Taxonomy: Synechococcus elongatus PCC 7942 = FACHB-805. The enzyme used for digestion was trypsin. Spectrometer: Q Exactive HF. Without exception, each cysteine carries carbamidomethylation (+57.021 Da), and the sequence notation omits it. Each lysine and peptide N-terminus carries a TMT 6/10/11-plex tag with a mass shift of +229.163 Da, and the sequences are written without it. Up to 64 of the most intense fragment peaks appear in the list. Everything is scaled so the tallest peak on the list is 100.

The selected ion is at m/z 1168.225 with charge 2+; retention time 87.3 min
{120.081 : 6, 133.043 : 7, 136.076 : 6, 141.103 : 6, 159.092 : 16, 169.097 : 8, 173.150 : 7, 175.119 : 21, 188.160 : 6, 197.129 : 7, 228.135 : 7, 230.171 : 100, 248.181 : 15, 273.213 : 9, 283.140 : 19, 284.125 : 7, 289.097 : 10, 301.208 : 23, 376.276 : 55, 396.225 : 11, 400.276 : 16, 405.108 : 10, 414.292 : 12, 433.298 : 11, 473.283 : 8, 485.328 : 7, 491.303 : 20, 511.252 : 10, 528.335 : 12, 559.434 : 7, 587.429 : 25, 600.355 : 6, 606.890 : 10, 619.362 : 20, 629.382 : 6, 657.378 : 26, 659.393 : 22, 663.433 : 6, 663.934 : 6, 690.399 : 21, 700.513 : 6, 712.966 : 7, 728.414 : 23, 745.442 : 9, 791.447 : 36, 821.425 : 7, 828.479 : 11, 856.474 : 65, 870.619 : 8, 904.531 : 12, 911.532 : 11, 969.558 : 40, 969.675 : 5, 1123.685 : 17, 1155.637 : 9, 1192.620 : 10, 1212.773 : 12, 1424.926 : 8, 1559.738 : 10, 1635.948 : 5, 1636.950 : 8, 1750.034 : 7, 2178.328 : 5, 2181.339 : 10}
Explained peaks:
- y1, 175.119
- intact tag, 230.171
- y4, 473.283
- a1, 559.434
- b1, 587.429
- b8++, 663.433
- b8++ M+1, 663.934
- b2, 700.513
- b9++, 712.966
- b4, 870.619
- y8, 911.532
- y10, 1123.685
- b7, 1212.773
- b9, 1424.926
- y15, 1635.948
- y15 M+1, 1636.950
Assignment: KIGLVQDLVPVLEQVAR
How sure: very strong, 99%
Mods: only the fixed ones
Bonds covered: 8 of 16
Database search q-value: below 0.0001
Precursor neutral mass: 2334.435 Da
Order taken from the database: G3-L4, V5-D7, P10-E13, Q14-A16